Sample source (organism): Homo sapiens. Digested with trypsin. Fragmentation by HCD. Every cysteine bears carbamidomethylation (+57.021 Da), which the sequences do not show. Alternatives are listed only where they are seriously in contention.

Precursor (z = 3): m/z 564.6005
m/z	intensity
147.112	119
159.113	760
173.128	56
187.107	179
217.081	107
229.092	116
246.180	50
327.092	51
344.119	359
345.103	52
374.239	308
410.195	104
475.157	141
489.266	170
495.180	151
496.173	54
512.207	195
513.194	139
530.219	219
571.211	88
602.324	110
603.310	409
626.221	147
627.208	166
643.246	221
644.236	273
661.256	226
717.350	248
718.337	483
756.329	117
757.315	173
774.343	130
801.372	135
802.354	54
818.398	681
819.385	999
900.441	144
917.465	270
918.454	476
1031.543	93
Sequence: SVNNDMIVTDNN[+0.9840]GAVK
Probability correct: 98%
Next best: none found
Mods: deamidation on N12
Formula: C68H114N20O28S
Theoretical neutral mass: 1690.7832 Da
Mass error: -2.1 ppm
Cleavages seen: 12 of 15
Source protein: TGF-beta receptor type-2 (TGFBR2, P37173)
Protein positions: 31-46
Protein's organism: Homo sapiens
Observed mass: 1690.780 Da
Order not shown by the fragments: S1-V2, N3-D5
Peak assignments:
819.385 y8
159.113 y3²⁺
718.337 y7
918.454 y9
603.310 y6
344.119 internal-NND
374.239 y4
644.236 b6-NH3
661.256 b6
643.246 b6-H2O
530.219 b5
512.207 b5-H2O
187.107 b2
757.315 b7-NH3
489.266 y5
900.441 y9-H2O
475.157 internal-NNDM
513.194 b5-NH3
801.372 y8-H2O
774.343 b7
147.112 y1
756.329 b7-H2O
229.092 internal-NN
217.081 internal-TD
410.195 y8²⁺
1031.543 y10
802.354 y8-NH3
345.103 internal-DNN[+0.9840]
246.180 y2